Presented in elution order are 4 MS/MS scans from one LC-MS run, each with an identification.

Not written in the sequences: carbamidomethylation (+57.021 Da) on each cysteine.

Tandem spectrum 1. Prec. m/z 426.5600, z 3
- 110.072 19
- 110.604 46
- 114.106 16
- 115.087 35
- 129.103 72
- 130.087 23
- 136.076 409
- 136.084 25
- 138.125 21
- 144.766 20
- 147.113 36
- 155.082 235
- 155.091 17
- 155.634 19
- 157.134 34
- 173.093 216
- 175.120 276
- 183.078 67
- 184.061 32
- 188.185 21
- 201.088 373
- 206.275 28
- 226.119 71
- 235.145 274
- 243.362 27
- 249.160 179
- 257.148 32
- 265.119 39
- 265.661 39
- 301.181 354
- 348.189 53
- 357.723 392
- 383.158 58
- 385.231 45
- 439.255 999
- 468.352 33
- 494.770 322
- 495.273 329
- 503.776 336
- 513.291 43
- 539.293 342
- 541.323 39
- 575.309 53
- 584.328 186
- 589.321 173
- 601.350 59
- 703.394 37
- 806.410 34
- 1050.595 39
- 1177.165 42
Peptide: EAAEYIAQARR, 99%
Modified residues: none | Organism: Homo sapiens | Order not fixed by the main ion series: E1-A2, Q8-R10
Fragment assignments:
imm Y 136.076
a2 173.093
y1 175.120
b2-18 183.078
b2 201.088
y4-17^2 257.148
y4^2 265.661
y5^2 301.181
y6^2 357.723
b4-18 383.158
y3-17 385.231
y7^2 439.255
y8-18^2 494.770
y8-18^2+i 495.273
y8^2 503.776
y4-17 513.291
y9^2 539.293
y5-17 584.328
y5 601.350

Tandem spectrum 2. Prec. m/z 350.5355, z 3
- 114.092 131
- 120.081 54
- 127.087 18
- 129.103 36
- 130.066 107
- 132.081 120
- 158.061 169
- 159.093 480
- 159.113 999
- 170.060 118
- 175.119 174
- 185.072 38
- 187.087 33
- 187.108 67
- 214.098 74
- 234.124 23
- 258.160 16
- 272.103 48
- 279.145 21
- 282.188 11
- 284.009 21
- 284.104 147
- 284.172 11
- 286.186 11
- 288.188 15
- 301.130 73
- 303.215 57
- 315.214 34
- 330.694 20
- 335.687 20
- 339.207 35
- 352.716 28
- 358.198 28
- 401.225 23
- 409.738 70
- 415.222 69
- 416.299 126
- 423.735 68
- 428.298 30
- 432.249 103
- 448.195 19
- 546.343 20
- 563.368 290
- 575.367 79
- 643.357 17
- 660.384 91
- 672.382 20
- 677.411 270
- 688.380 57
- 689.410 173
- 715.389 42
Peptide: SVWNFLKR, 99%
Modified residues: none | Organism: Homo sapiens | Order not fixed by the main ion series: S1-V2
Fragment assignments:
imm F 120.081
imm W 159.093
a2 159.113
y1 175.119
b2 187.108
y4^2 282.188
y2-17 286.186
int(WN) 301.130
y2 303.215
y5-17^2 330.694
y5^2 339.207
y3 416.299
y6-17^2 423.735
y6^2 432.249
y4-17 546.343
y4 563.368
y5-17 660.384
y5 677.411

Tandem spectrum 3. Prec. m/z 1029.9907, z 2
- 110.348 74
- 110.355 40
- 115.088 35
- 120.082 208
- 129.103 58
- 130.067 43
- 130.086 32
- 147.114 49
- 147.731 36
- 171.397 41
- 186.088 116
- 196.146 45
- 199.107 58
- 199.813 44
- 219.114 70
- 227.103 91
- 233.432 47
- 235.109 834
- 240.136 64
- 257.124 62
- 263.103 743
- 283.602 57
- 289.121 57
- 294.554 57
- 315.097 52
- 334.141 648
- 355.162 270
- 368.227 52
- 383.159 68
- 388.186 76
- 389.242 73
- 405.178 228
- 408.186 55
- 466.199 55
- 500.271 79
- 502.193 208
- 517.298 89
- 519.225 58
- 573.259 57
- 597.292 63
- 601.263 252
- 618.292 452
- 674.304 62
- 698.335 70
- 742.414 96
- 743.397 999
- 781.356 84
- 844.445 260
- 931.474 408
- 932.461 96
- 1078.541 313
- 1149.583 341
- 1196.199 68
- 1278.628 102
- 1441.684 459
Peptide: DFAANVYEAFSTPQ(deam)QLEK, 85%; or DFAANVYEAFSTPQQ(deam)LEK, 10%
Localization is not certain.
Modified residues: deamidation on Q14 | Organism: Homo sapiens | Order not fixed by the main ion series: D1-F2, P13-Q14, L16-E17
Fragment assignments, assuming the first:
imm F 120.082
y1-18 129.103
y1-17 130.086
y1 147.114
int(AN) 186.088
int(TP) 199.107
int(FA) 219.114
int(PQ(deam)) 227.103
a2 235.109
int(AAN) 257.124
b2 263.103
b3 334.141
int(PQ(deam)Q) 355.162
y3 389.242
b4 405.178
y4-17 500.271
b5-17 502.193
y4 517.298
b5 519.225
int(PQ(deam)QLE) 597.292
b6-17 601.263
b6 618.292
y6 743.397
b7 781.356
y7 844.445
y8 931.474
y9 1078.541
y10 1149.583
y11 1278.628
y12 1441.684

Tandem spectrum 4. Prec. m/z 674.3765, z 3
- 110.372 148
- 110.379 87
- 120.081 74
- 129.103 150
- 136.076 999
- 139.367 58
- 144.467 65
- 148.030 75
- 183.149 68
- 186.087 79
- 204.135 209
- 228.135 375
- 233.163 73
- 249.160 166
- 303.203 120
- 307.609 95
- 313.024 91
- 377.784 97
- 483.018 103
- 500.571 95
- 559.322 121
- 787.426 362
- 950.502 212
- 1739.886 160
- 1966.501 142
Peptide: VQLNIIGGYIYLDNAAVGK, 90%
Modified residues: none | Organism: Homo sapiens | Order not fixed by the main ion series: V1-Q2, L3-I10, L12-D13, N14-A16, G18-K19
Fragment assignments:
y1-18 129.103
imm Y 136.076
int(NA) 186.087
y2 204.135
b2 228.135
y3 303.203
y6 559.322
y8 787.426
y9 950.502

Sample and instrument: Material from Homo sapiens was analysed. Proteins were cut into peptides with trypsin. The method of fragmentation was HCD.